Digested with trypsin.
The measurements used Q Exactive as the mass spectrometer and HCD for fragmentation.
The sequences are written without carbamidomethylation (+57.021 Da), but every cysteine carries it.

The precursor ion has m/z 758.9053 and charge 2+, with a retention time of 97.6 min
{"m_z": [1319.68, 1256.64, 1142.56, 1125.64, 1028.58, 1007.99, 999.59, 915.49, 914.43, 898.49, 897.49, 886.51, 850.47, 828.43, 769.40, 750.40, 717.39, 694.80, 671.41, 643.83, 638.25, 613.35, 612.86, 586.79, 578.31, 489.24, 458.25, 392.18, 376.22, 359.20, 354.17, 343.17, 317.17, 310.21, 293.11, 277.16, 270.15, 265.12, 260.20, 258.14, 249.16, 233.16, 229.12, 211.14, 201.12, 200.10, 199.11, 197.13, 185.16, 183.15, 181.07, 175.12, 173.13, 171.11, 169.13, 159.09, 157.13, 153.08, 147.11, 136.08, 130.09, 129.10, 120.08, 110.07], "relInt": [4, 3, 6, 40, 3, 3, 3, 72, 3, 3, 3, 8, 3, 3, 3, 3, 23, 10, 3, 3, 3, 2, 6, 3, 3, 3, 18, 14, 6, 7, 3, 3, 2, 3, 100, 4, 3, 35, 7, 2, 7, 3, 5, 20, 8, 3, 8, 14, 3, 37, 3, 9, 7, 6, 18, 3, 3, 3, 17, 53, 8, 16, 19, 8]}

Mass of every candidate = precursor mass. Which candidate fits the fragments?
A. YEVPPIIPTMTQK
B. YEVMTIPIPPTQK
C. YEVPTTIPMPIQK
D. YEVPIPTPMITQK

Answer: D, YEVPIPTPMITQK. Matches (b and y ions) = 8 for A, 6 for B, 7 for C and 12 for D.

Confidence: very high, 99%
Labelled peaks: 129.10 -> y1-H2O | 130.09 -> y1-NH3 | 136.08 -> immonium Y | 147.11 -> y1 | 169.13 -> internal VP-CO | 171.11 -> internal PT-CO | 183.15 -> internal PI-CO | 197.13 -> internal VP | 199.11 -> internal PT | 201.12 -> internal EV-CO | 211.14 -> internal PI | 229.12 -> internal EV | 258.14 -> y2-NH3 | 265.12 -> a2 | 293.11 -> b2 | 310.21 -> internal VPI | 359.20 -> y6^2 | 376.22 -> y3 | 392.18 -> b3 | 458.25 -> y8^2 | 489.24 -> b4 | 612.86 -> y11^2 | 717.39 -> y6 | 750.40 -> p-NH3^2 | 897.49 -> y8-H2O | 898.49 -> y8-NH3 | 915.49 -> y8 | 1028.58 -> y9 | 1125.64 -> y10